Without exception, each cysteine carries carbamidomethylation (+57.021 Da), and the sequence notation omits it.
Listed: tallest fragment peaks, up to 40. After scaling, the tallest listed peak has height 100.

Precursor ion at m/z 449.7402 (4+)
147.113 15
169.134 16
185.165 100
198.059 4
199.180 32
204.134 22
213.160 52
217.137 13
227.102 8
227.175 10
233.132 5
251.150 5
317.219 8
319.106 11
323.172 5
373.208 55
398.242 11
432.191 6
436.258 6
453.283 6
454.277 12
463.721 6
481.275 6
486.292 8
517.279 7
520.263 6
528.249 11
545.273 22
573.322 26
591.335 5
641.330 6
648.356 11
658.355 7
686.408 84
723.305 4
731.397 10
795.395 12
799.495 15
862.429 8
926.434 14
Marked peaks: 147.113 y1 +K | 204.134 y2 +G | 317.219 y3 +L | 454.277 y4 +H | 591.335 y5 +H | 648.356 y6 +G | 795.395 y7 +M(ox) | 926.434 y8 +M | 463.721 y8++ | 520.263 y9++ +I | 227.175 b2 +LL | 398.242 b4 +GN | 545.273 b5 +M(ox) | 658.355 b6 +I | 731.397 y7-CH4SO | 481.275 b5-CH4SO | 528.249 b5-NH3 | 641.330 b6-NH3 | 199.180 a2 | 517.279 a5 | 319.106 int(GNM(ox)) | 432.191 int(LGNM(ox))
Match: LLGNM(ox)IVIMM(ox)GHHLGK 90%; else LLGNM(ox)IVIM(ox)MGHHLGK 10%
Mods: oxidation on M5 and oxidation on M10; Theoretical neutral mass: 1794.9307 Da; Explained intensity: 37%; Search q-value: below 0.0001; Neutral mass: 1794.932 Da
Likely interfering peptide: VLLSLPEK (2+, m/z 449.78): 213.160 b2 | 373.208 y3 | 486.292 y4 | 573.322 y5 | 686.408 y6 | 799.495 y7

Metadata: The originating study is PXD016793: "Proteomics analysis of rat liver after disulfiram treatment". Species of origin: Rattus norvegicus. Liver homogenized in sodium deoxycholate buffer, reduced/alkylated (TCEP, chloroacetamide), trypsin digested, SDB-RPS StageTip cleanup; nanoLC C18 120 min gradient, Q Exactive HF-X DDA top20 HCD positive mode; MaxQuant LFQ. The sample: strain: Sprague-Dawley; material: liver; treatment: disulfiram; dose: 100 mg/kg body weight; medium: standard diet; time: 12 weeks. Proteins were digested with trypsin. The spectra were recorded with HCD fragmentation.